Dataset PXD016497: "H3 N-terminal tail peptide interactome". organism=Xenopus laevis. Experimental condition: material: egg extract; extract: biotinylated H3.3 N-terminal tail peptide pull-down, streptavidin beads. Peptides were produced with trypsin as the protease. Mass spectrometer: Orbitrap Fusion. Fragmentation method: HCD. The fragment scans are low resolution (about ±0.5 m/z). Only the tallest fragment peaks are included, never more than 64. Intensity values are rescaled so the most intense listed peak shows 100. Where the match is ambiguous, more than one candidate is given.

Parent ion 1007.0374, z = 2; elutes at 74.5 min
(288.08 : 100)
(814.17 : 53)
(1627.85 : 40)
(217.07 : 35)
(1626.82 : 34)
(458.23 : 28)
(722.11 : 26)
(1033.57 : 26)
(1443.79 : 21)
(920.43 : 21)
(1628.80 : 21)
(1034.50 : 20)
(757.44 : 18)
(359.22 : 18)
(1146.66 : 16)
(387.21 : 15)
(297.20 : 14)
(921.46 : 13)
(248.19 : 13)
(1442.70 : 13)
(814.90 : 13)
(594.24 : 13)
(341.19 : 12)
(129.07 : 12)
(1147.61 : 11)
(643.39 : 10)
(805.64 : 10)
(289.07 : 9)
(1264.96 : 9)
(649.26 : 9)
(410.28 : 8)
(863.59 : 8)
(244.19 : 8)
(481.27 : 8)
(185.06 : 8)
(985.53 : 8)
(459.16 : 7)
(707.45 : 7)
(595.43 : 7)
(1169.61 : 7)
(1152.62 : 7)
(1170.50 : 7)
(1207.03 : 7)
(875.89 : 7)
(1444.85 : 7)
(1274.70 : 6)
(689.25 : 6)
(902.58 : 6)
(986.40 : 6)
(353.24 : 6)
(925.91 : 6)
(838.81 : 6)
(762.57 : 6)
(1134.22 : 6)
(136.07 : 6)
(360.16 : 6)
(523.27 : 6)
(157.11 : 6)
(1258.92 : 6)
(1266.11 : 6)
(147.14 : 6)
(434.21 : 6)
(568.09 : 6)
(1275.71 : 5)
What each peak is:
ion	m/z
y1 +K	147.14
y2 +T	248.19
y4 +PI	458.23
y6 +GQ	643.39
y7 +N	757.44
y8 +Y	920.43
y9 +L	1033.57
y10 +I	1146.66
y11 +Q	1274.70
y13 +PA	1442.70
y13^2	722.11
y15 +PS	1626.82
y15^2	814.17
y16^2 +V	863.59
b2 +TD	217.07
b3 +A	288.08
b4 +V	387.21
y1-18	129.07
y8-18	902.58
a4	359.22
imm(Y)	136.07
y4 13C	459.16
y8 13C	921.46
y9 13C	1034.50
y10 13C	1147.61
y11 13C	1275.71
y15 13C	1627.85
Rank 1: TDAVPSPAQILYNGQPITK
Match probability: 99%
Could also be: none
Formula: C90H145N23O29 | Theoretical neutral mass: 2012.0579 Da | Mass error: +1.2 ppm | Cleavages seen: 13 of 18 | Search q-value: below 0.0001 | Neutral mass: 2012.060 Da